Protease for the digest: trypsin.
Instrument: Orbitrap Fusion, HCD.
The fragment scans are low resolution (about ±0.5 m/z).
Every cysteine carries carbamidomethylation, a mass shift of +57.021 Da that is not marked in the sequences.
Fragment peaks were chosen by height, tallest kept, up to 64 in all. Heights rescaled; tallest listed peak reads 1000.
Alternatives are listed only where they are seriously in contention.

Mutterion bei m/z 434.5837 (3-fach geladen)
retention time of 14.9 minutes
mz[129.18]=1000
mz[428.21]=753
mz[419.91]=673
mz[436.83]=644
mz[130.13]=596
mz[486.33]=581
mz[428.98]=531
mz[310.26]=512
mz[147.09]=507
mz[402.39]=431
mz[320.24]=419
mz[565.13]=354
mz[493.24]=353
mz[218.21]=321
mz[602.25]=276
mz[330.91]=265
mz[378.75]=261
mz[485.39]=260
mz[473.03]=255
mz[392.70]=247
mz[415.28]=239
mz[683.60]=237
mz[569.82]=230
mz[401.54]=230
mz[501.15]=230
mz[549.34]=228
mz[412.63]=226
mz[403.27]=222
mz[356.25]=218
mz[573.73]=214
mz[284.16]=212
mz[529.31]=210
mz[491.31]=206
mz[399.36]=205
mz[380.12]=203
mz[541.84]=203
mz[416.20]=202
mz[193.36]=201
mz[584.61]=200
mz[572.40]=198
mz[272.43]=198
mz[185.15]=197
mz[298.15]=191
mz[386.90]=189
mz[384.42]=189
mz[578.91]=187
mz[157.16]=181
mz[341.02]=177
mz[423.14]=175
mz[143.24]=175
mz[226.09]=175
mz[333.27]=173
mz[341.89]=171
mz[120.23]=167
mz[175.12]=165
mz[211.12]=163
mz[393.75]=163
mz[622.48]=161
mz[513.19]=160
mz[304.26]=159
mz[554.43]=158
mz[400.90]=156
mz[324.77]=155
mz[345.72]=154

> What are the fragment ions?
147.09 y1 +K
218.21 y2 +A
402.39 y4 +AL
501.15 y5 +V
572.40 y6 +A
415.28 y8 2+ +EQ
143.24 b2 2+ +RK
602.25 b5 +MGE
486.33 b9 2+
129.18 a1 or y1-H2O

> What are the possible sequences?
RKMGEQAVALAK - 0.99

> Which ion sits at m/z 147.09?
m/z 147.09 is identified as y1, representing the last residue (K), charge 1+.

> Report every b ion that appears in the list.
b2, b5 and b9.